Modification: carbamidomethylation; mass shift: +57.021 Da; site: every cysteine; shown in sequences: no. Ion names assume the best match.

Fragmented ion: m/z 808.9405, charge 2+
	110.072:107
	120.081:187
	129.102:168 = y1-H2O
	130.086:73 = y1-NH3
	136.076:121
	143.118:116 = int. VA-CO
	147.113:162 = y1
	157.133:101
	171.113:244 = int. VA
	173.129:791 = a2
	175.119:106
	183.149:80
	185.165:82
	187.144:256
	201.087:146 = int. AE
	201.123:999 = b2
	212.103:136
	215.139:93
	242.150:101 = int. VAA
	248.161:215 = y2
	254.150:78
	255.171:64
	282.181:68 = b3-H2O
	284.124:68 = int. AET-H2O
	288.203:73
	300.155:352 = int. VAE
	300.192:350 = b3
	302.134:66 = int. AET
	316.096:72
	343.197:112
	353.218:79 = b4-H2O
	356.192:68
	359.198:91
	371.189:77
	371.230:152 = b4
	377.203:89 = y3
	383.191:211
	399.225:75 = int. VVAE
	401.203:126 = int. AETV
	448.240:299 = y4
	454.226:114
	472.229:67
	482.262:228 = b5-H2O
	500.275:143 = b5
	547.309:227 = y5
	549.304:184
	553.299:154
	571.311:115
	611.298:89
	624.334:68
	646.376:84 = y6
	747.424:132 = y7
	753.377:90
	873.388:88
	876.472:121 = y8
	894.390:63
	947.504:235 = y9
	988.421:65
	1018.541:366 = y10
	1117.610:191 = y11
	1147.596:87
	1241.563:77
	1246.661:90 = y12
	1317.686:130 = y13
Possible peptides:
* TVVAEVAAETVVAETK (confidence 99%)
Mods: none; Intensity explained: 66%; Backbone bonds with an ion: 14 of 15; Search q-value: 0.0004; Observed mass: 1615.866 Da

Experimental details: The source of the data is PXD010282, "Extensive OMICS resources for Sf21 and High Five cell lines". The study covers Spodoptera frugiperda and Trichoplusia ni. Recorded for this sample: strain: Sf21; material: cells; extract: tryptic peptides, high pH reversed-phase prefractionated; method: MaxQuant Andromeda peak list, HCD FTMS. The digest was prepared with trypsin. Fragments with a clear isotope pattern were recalculated as singly charged ions.